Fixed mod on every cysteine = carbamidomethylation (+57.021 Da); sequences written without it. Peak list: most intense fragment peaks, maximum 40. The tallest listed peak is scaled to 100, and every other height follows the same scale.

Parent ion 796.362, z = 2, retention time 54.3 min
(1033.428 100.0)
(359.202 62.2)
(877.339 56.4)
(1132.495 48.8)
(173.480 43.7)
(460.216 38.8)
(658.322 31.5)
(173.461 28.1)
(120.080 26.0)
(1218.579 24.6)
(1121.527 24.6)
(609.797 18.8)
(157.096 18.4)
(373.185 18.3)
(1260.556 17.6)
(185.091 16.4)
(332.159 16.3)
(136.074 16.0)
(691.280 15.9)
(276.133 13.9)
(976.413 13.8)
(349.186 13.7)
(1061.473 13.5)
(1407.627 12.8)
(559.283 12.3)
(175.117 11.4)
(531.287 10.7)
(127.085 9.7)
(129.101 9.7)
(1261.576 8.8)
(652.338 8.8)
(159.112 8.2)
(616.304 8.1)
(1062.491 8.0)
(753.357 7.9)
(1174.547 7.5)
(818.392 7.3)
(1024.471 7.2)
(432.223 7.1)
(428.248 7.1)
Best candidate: SPFQVGVGEGCDPSR, probability 99%
Modifications: only the fixed ones
Molecular formula: C66H102N20O24S
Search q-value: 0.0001
Species: Labeo rohita
Precursor neutral mass: 1590.709 Da
Residues whose order the peaks leave open: S1-P2, G8-E9, G10-D12, P13-S14
Peaks accounted for:
(1033.428 100.0) "y10"
(359.202 62.2) "y3"
(877.339 56.4) "y8"
(1132.495 48.8) "y11"
(173.480 43.7) "n/a"
(460.216 38.8) "b4"
(658.322 31.5) "n/a"
(173.461 28.1) "n/a"
(120.080 26.0) "Imm-F"
(1218.579 24.6) "n/a"
(1121.527 24.6) "n/a"
(609.797 18.8) "n/a"
(157.096 18.4) "a2"
(373.185 18.3) "int(PFQ)"
(1260.556 17.6) "y12"
(185.091 16.4) "b2"
(332.159 16.3) "b3"
(136.074 16.0) "n/a"
(691.280 15.9) "y6"
(276.133 13.9) "int(FQ)"
(976.413 13.8) "y9"
(349.186 13.7) "n/a"
(1061.473 13.5) "n/a"
(1407.627 12.8) "y13"
(559.283 12.3) "b5"
(175.117 11.4) "y1"
(531.287 10.7) "a5"
(127.085 9.7) "n/a"
(129.101 9.7) "n/a"
(1261.576 8.8) "n/a"
(652.338 8.8) "n/a"
(159.112 8.2) "n/a"
(616.304 8.1) "b6"
(1062.491 8.0) "n/a"
(753.357 7.9) "n/a"
(1174.547 7.5) "n/a"
(818.392 7.3) "n/a"
(1024.471 7.2) "n/a"
(432.223 7.1) "a4"
(428.248 7.1) "n/a"
Another precursor seems to contribute: YGGPPPGWEGPPPER, charge 2, m/z 796.88; its peaks: 652.338 y6, 1024.471 y9, 1121.527 y10, 1218.579 y11

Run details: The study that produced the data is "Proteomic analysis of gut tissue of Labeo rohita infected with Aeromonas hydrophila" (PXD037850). Organism(s): Labeo rohita. Protease: trypsin. For these measurements the instrument was Orbitrap Fusion and fragmentation was done by HCD.